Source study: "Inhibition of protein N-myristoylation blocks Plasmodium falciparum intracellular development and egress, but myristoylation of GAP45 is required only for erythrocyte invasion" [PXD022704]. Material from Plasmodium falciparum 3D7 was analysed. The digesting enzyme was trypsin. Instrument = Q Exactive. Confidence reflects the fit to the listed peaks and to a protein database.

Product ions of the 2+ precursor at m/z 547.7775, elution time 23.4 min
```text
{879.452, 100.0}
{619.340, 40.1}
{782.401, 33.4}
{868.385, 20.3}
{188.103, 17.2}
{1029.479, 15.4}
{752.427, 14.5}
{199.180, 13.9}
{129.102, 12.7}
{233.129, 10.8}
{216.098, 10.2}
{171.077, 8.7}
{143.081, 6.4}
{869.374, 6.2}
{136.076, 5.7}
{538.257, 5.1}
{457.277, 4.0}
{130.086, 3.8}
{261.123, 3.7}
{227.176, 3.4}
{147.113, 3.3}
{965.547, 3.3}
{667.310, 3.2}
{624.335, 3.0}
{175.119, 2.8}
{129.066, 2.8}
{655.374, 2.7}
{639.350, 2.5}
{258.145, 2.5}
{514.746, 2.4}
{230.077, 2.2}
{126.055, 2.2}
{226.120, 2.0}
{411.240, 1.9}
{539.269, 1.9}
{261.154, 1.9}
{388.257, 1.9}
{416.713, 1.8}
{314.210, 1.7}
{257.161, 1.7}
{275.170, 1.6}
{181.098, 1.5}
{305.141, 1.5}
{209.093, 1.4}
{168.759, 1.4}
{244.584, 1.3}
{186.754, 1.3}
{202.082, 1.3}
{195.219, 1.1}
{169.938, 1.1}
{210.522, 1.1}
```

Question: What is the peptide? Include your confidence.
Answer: NTPYGSSLQK
Confidence: secure

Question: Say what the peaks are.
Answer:
| m/z | ion |
|---|---|
| 129.102 | y1-H2O+ |
| 130.086 | y1-NH3+ |
| 136.076 | imm. Y |
| 147.113 | y1+ |
| 188.103 | a2+ |
| 216.098 | b2+ |
| 233.129 | int PY-CO |
| 257.161 | y2-H2O+ |
| 258.145 | y2-NH3+ |
| 261.123 | int PY |
| 275.170 | y2+ |
| 388.257 | y3+ |
| 457.277 | y4-H2O+ |
| 539.269 | prec-NH3++ |
| 619.340 | y6+ |
| 782.401 | y7+ |
| 879.452 | y8+ |

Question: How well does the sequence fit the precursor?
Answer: The m/z should be 547.7775 in theory, so the error is +0.1 ppm.

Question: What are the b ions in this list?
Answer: b2.

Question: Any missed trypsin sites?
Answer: No missed cleavages.

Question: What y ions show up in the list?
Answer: y1, y2, y3, y6, y7 and y8.